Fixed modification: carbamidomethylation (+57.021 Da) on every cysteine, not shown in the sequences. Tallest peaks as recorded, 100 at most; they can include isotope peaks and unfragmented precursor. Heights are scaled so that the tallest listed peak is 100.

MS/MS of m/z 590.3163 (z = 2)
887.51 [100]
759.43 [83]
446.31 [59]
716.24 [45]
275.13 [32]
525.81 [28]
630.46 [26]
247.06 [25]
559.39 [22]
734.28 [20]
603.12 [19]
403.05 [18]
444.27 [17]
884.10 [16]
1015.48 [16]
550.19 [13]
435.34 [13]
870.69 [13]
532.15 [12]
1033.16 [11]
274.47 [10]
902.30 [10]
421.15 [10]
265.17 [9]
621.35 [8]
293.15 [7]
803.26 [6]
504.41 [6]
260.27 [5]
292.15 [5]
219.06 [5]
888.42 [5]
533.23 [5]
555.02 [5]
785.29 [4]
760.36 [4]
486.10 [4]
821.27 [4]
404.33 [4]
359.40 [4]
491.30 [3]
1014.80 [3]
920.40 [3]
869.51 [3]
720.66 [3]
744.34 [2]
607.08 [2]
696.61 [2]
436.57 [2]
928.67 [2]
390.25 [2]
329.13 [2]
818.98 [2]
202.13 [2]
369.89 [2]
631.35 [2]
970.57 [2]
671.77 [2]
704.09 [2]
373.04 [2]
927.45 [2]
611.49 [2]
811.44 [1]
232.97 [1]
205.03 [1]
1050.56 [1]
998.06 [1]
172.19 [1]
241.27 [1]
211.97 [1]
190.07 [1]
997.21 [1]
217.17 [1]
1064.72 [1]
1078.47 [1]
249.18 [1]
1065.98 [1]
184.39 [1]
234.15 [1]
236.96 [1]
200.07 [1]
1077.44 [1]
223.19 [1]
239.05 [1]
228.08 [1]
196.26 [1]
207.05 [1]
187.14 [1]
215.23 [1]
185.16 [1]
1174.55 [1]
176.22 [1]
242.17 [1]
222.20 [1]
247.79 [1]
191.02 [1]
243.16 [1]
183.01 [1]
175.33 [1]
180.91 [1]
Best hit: [Acetyl]-SYQEALSVLK
Estimated confidence: 40%
Peaks accounted for:
260.27	y2
359.40	y3
446.31	y4
559.39	y5
630.46	y6
759.43	y7
887.51	y8
444.27	y8^2+
525.81	y9^2+
293.15	b2
421.15	b3
550.19	b4
621.35	b5
734.28	b6
821.27	b7
920.40	b8
869.51	y8-H2O
435.34	y8-H2O^2+
275.13	b2-H2O
403.05	b3-H2O
532.15	b4-H2O
716.24	b6-H2O
803.26	b7-H2O
1015.48	b9-H2O
265.17	a2
631.35	y6 13C
760.36	y7 13C
888.42	y8 13C

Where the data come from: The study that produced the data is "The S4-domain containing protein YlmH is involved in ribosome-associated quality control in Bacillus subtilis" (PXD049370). Sample from Bacillus subtilis subsp. subtilis str. 168. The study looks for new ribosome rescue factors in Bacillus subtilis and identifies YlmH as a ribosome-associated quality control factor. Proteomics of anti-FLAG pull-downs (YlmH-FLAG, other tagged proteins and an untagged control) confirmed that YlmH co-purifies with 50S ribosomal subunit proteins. Protein cleavage by trypsin. Data were collected on Q Exactive Plus. Fragment masses are of low resolution, good to about 0.5 m/z.